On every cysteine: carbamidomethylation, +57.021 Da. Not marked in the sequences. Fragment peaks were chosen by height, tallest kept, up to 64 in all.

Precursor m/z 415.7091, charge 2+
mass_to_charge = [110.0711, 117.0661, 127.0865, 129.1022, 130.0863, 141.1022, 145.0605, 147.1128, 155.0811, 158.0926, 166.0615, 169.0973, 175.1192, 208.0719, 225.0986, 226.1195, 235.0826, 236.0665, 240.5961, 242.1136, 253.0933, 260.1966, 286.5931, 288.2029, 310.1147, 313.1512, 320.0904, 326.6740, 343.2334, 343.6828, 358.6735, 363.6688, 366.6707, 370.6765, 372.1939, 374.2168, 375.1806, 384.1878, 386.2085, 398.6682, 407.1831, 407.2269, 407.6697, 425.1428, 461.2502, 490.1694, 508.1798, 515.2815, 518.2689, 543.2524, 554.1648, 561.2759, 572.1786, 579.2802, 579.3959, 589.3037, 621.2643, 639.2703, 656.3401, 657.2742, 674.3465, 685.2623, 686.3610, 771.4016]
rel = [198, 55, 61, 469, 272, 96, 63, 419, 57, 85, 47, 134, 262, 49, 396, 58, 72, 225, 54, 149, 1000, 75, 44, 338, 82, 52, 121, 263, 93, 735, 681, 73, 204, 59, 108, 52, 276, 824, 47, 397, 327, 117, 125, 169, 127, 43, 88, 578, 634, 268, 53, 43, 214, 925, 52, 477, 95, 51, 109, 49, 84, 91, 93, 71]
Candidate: SGPAGSAGAR, very strong
Monoisotopic mass: 829.4042 Da
Error: -0.7 ppm
Explained intensity: 28%
Measured neutral mass: 829.404 Da
Stretches of unproven order: A7-A9
Peak assignments: 117.0661 [a2]; 145.0605 [b2]; 158.0926 [y1-NH3]; 175.1192 [y1]; 226.1195 [internal-GPA]; 242.1136 [b3]; 313.1512 [b4]; 343.6828 [y8++]; 372.1939 [y9++]; 374.2168 [y4]; 384.1878 [internal-PAGSA]; 461.2502 [y5]; 518.2689 [y6]; 589.3037 [y7]; 686.3610 [y8]

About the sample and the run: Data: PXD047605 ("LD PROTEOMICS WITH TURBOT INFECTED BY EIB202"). Sampled organism(s): Scophthalmus maximus. Turbot were injected intraperitoneally with PBS, live Edwardsiella piscicida EIB202, or inactivated EIB202 to test how immune stimulation changes the liver lipid droplet proteome. Liver lipid droplets were isolated 48 hours after injection and analysed by label-free quantitative proteomics. The sample: material: liver lipid droplets; time: 48 hours post-injection; treatment: PBS injection (control). Protein digestion was performed with trypsin. The peptide ions were fragmented by HCD; the mass spectrometer was Q Exactive HF.